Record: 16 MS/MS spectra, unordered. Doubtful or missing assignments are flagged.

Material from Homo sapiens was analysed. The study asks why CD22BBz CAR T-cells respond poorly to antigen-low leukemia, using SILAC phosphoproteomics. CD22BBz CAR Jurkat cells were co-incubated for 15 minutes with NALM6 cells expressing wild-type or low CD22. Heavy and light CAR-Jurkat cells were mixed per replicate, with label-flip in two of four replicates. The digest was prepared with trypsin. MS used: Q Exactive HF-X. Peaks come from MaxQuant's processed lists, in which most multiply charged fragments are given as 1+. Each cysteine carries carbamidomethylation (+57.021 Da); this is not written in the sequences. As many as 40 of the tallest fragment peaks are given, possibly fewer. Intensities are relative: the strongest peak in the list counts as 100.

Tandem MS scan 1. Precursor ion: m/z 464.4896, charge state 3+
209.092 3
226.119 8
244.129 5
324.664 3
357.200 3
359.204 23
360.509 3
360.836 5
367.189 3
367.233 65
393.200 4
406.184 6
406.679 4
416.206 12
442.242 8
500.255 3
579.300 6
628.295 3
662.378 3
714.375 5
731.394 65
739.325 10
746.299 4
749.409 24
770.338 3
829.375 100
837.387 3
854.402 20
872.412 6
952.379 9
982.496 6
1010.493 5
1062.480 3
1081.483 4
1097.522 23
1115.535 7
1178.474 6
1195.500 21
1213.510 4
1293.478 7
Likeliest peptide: DKS(ph)HS(ph)HT(ph)PSR (0.85) / none of these (0.15)
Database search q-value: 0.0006; From protein: Serine/arginine repetitive matrix protein 2 (SRRM2, Q9UQ35); Order not fixed by the main ion series: D1-K2, S3-T7, P8-R10
Ions assigned: y3 +PSR = 359.204; b2 +DK = 244.129; y4-H3PO4 = 442.242; y5-H3PO4 = 579.300; y6-H3PO4 = 746.299; b2-H2O = 226.119

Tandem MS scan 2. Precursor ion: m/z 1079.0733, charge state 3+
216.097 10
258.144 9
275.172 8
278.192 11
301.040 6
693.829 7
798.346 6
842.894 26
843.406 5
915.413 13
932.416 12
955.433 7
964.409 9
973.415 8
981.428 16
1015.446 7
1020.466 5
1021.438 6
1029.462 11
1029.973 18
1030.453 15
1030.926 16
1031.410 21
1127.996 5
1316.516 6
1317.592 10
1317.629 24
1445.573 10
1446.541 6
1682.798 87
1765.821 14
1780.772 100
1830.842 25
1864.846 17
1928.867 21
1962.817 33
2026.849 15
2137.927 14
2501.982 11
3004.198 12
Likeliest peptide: NTS(ph)S(ph)DNSDVEVM(ox)PAQS(ph)PREDEESSIQK (0.35) / NTS(ph)SDNS(ph)DVEVM(ox)PAQS(ph)PREDEESSIQK (0.25) / NTSS(ph)DNS(ph)DVEVM(ox)PAQS(ph)PREDEESSIQK (0.25) / none of these (0.15)
Ions assigned (first sequence): y2 +QK = 275.172; y11 = 1317.629; y15 = 1780.772; y16 2+ +M(ox) = 964.409; y19 2+ +VEV = 1127.996; b2 +NT = 216.097; y2-NH3 = 258.144; y12-H3PO4 2+ = 693.829; y15-H3PO4 = 1682.798; y16-H3PO4 2+ = 915.413; y18-H2O = 2137.927

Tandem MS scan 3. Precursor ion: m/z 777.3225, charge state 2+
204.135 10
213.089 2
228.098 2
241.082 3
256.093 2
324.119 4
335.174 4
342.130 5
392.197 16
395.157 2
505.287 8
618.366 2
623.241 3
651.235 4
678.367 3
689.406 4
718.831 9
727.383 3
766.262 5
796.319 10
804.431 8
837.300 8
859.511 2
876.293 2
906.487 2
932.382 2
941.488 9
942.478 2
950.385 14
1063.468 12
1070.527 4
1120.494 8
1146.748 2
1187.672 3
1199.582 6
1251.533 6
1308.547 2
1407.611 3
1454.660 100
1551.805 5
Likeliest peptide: GS(ph)EEEHDALIGMGK at M+1 (0.99)
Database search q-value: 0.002; From protein: Trinucleotide repeat-containing gene 18 protein (TNRC18, O15417); Order not fixed by the main ion series: G1-E3, G13-K14
Ions assigned: y2 +GK = 204.135; y3 +M = 335.174; y4 +G = 392.197; y5 +I = 505.287; y6 +L = 618.366; y7 +A = 689.406; y8 +D = 804.431; y9 +H = 941.488; y10 +E = 1070.527; y11 +E = 1199.582; b3-H3PO4 = 256.093; b6-H3PO4 = 651.235; b7-H3PO4 = 766.262; b8-H3PO4 = 837.300; b9-H3PO4 = 950.385; b10-H3PO4 = 1063.468; b11-H3PO4 = 1120.494; b12-H3PO4 = 1251.533; b13-H3PO4 = 1308.547

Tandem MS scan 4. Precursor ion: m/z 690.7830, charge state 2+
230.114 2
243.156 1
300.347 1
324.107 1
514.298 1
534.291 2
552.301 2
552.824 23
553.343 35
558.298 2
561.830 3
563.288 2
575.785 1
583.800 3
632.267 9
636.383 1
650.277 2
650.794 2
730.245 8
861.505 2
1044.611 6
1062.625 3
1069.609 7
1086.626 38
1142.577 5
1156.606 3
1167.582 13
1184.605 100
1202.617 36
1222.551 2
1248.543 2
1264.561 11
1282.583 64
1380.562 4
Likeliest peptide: S(ph)RS(ph)RT(ph)PPAIR (0.90)
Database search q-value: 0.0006; From protein: Serine/arginine repetitive matrix protein 2 (SRRM2, Q9UQ35); Order not fixed by the main ion series: S1-R2, S3-T5, P6-R10
Ions assigned: y5 = 553.343; b2 +S(ph)R = 324.107; y6-H3PO4 = 636.383; y9-H3PO4 2+ = 558.298; b5-H3PO4 = 730.245; precursor = 1380.562

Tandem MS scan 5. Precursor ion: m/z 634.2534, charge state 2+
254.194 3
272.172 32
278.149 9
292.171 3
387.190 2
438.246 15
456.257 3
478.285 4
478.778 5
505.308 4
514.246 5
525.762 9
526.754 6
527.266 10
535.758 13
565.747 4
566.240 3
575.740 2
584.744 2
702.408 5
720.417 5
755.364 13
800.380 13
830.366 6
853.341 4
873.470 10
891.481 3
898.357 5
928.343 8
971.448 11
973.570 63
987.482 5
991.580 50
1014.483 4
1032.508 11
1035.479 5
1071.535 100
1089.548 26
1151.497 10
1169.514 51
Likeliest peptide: KLS(ph)RS(ph)PS(ph)PR (0.85) / none of these (0.15)
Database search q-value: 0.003; From protein: Serine/arginine-rich splicing factor 11 (SRSF11, Q05519); Order not fixed by the main ion series: K1-S7, P8-R9
Ions assigned: y2 +PR = 272.172; y4-H3PO4 = 438.246; y7-H3PO4 = 928.343; b7-H3PO4 = 898.357

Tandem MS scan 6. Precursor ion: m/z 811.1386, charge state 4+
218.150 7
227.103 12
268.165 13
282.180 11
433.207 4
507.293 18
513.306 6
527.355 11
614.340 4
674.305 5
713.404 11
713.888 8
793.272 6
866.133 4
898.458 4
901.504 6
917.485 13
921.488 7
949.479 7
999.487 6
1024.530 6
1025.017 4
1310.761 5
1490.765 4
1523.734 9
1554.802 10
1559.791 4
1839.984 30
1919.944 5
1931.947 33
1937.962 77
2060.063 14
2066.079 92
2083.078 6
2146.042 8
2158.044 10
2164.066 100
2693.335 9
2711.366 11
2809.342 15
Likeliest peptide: no peptide assigned

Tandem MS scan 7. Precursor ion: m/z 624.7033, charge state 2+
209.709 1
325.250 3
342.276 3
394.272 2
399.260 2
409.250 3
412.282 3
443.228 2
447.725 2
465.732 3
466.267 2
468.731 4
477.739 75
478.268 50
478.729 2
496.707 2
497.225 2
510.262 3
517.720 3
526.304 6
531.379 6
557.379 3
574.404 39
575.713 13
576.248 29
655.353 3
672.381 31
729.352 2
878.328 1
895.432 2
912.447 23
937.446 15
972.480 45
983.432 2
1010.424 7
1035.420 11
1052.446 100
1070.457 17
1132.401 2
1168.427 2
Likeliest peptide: S(ph)RS(ph)MS(ph)RER (0.60) / none of these (0.40)
Ions assigned: y3-NH3 = 443.228; y7-H3PO4 = 983.432; precursor-H3PO4 2+ = 575.713

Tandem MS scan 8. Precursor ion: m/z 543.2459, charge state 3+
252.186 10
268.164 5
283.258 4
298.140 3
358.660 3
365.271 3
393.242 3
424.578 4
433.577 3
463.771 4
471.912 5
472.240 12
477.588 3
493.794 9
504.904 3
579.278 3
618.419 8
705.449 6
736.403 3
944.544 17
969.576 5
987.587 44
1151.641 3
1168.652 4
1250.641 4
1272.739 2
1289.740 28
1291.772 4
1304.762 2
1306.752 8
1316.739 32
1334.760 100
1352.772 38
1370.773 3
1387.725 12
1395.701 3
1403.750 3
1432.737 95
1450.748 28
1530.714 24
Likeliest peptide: GS(ph)PGEDGFVPSALGTR at M+1 (0.25) / GSPGEDGFVPSALGT(ph)R at M+1 (0.05) / none of these (0.70)
Ions assigned (first sequence): no assignments

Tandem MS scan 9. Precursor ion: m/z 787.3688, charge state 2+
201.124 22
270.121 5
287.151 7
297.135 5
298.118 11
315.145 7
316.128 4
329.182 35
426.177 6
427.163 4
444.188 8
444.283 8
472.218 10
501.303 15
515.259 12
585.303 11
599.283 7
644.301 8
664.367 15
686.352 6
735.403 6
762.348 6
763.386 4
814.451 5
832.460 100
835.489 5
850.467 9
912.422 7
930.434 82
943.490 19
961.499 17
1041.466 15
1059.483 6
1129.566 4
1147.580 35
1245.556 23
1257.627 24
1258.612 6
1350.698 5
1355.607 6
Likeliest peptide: SLQWEPAYGTLT(ph)K (0.80) / SLQWEPAYGT(ph)LTK (0.20)
From protein: Rap guanine nucleotide exchange factor 6 (RAPGEF6, Q8TEU7)
Ions assigned (first sequence): y5 = 599.283; y6 +Y = 762.348; y8 +PA = 930.434; y9 +E = 1059.483; y10 +W = 1245.556; b2 +SL = 201.124; b3 +Q = 329.182; b4 +W = 515.259; b5 +E = 644.301; y4-H3PO4 = 444.283; y5-H3PO4 = 501.303; y6-H3PO4 = 664.367; y7-H3PO4 = 735.403; y8-H3PO4 = 832.460; y8-H2O = 912.422; y9-H3PO4 = 961.499; y9-H2O = 1041.466; y10-H3PO4 = 1147.580; y11-H2O = 1355.607; internal QW-CO = 287.151; internal WE-H2O = 298.118; internal QW = 315.145; internal WE = 316.128; internal QWE-H2O = 426.177; internal QWE = 444.188

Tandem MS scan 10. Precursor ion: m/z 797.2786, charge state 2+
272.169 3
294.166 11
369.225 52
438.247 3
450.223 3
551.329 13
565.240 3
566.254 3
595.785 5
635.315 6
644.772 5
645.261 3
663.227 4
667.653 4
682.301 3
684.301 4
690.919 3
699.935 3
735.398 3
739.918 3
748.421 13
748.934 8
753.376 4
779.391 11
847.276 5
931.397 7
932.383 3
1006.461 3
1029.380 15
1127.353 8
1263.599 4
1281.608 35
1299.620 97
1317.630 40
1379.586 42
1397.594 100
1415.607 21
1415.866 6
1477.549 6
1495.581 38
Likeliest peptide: HRSS(ph)DS(ph)DLS(ph)PPR (0.40) / HRS(ph)SDS(ph)DLS(ph)PPR (0.30) / none of these (0.30)
Ions assigned (first sequence): y2 +PR = 272.169; y3 +P = 369.225; b2 +HR = 294.166; b5 +SS(ph)D = 663.227; y4-H3PO4 = 438.247; y5-H3PO4 = 551.329; b4-H3PO4 = 450.223; b5-H3PO4 = 565.240; b7-H3PO4 = 847.276; b9-H3PO4 = 1127.353

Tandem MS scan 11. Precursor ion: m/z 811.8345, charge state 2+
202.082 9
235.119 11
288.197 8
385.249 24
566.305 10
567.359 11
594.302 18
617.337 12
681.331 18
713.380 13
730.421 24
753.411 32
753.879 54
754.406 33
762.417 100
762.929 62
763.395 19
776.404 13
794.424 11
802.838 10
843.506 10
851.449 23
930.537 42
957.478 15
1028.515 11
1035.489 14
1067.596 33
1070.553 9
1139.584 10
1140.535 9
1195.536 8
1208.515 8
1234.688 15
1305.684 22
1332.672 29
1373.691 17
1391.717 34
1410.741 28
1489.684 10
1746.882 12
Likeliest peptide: ESLCDS(ph)PHQNLSR (0.90)
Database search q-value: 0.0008; From protein: U2 snRNP-associated SURP motif-containing protein (U2SURP, O15042); Order not fixed by the main ion series: E1-S6, Q9-R13
Ions assigned: y5 = 617.337; y6 +H = 754.406; y7 +P = 851.449; y9-H3PO4 = 1035.489; y10-H3PO4 = 1195.536; precursor-H2O 2+ = 802.838

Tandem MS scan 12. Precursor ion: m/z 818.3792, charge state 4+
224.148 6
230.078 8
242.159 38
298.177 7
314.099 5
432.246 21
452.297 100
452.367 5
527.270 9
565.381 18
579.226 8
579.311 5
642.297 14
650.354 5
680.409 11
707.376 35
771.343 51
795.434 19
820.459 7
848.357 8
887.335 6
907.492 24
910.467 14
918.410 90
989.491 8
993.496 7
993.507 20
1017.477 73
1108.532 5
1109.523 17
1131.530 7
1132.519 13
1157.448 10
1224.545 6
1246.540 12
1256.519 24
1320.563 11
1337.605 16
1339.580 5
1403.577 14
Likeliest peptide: N(deam)GDSQHSASSANVFPKES(ph)PTQISIGAFPSTK (0.60) / NGDSQHSASSAN(deam)VFPKES(ph)PTQISIGAFPSTK (0.25) / NGDSQ(deam)HSASSANVFPKES(ph)PTQISIGAFPSTK (0.05)
From protein: Protein TASOR 2 (TASOR2, Q5VWN6)
Ions assigned (first sequence): y4 = 432.246; y5 +F = 579.311; y6 +A = 650.354; y7 +G = 707.376; y8 +I = 820.459; y9 +S = 907.492; b12 = 1157.448; b12 2+ = 579.226; b13 +V = 1256.519; b14 +F = 1403.577; b26-H2O 2+ = 1337.605

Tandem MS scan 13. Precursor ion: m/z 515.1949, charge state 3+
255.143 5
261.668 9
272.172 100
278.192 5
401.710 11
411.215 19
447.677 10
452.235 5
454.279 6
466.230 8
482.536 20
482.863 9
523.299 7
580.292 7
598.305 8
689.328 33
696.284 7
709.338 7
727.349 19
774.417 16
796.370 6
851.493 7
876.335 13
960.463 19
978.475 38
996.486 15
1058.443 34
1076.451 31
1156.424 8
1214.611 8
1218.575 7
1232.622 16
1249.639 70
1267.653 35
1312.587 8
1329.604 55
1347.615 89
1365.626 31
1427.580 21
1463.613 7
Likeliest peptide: ESRRS(ph)ES(ph)LS(ph)PR (0.50) / ES(ph)RRSES(ph)LS(ph)PR (0.30) / none of these (0.20)
Ions assigned (first sequence): y2 +PR = 272.172; b5 = 696.284; y2-NH3 = 255.143; y4-H3PO4 = 454.279; b5-H3PO4 = 598.305; b6-H3PO4 = 727.349; b7-H3PO4 2+ = 447.677; precursor-H3PO4 3+ = 482.536

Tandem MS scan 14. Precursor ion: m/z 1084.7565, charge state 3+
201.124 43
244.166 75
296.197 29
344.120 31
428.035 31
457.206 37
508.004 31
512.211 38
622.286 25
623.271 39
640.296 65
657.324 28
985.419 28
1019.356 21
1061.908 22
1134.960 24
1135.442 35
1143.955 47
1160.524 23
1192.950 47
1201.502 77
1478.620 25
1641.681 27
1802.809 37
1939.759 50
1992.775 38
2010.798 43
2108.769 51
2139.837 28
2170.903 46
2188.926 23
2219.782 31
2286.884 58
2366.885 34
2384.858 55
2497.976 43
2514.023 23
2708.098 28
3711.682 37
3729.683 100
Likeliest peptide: LSLNNDIFEANS(ph)DS(ph)DQQSETKEDTS(ph)PK (0.60) / LSLNNDIFEANS(ph)DS(ph)DQQSETKEDT(ph)SPK (0.10) / LSLNNDIFEANS(ph)DSDQQS(ph)ETKEDTS(ph)PK (0.05) / none of these (0.25)
Ions assigned (first sequence): y2 +PK = 244.166; y4 +TS(ph) = 512.211; y8 = 985.419; y10 +SE = 1201.502; b2 +LS = 201.124; b6 = 657.324; y14-H3PO4 = 1641.681; y18-H3PO4 = 2108.769; y20-H3PO4 = 2384.858; y20-H3PO4 2+ = 1192.950; y21-H3PO4 = 2497.976; b3-H2O = 296.197; b6-NH3 = 640.296; internal NND = 344.120; internal LNND = 457.206

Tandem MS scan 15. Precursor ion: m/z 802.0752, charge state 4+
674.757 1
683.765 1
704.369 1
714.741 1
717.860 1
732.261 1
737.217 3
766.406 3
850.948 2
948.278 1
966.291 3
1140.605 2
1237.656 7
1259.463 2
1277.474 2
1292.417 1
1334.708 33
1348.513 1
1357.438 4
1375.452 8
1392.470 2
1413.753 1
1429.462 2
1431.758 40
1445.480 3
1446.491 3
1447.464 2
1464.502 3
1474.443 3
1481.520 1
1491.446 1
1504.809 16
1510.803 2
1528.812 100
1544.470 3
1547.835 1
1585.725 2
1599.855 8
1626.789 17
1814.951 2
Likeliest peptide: QRS(ph)HS(ph)GTS(ph)PDNTAPPPPPPRPQPSHS(ph)R (0.20) / QRS(ph)HS(ph)GTS(ph)PDNTAPPPPPPRPQPS(ph)HSR (0.15) / QRS(ph)HSGT(ph)S(ph)PDNTAPPPPPPRPQPSHS(ph)R (0.15) / QRS(ph)HSGT(ph)S(ph)PDNTAPPPPPPRPQPS(ph)HSR (0.10) / none of these (0.40)
Ions assigned (first sequence): y14 = 1626.789; y10-H3PO4 = 1140.605; y11-H3PO4 = 1237.656; y12-H3PO4 = 1334.708; y13-H3PO4 = 1431.758; y14-H3PO4 = 1528.812; y15-H3PO4 = 1599.855; y16-H3PO4 2+ = 850.948; y17-H3PO4 = 1814.951; b12-NH3 = 1491.446; b13-H3PO4 = 1481.520

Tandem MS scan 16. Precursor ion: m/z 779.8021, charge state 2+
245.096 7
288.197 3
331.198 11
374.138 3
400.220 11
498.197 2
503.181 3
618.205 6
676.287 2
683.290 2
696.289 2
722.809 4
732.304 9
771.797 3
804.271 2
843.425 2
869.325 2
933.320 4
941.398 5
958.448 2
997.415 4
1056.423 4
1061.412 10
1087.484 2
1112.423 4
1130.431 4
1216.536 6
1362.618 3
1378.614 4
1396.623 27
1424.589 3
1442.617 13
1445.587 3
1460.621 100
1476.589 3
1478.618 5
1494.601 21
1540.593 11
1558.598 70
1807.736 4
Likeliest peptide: PM(ox)EEDGEEKS(ph)PSK (0.98)
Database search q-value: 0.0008; From protein: Interleukin enhancer-binding factor 3 (ILF3, Q12906); Order not fixed by the main ion series: P1-M2, G6-E7, P11-K13
Ions assigned: y3 +PSK = 331.198; y4 +S(ph) = 498.197; y8 = 941.398; y9 +D = 1056.423; b2 +PM(ox) = 245.096; b3 +E = 374.138; b4 +E = 503.181; b5 +D = 618.205; b7 +GE = 804.271; b8 +E = 933.320; b9 +K = 1061.412; y4-H3PO4 = 400.220; y8-H3PO4 = 843.425; y9-H3PO4 = 958.448; y10-H3PO4 = 1087.484; y11-H3PO4 = 1216.536; b9-CH4SO = 997.415; b10-H3PO4 = 1130.431; precursor = 1558.598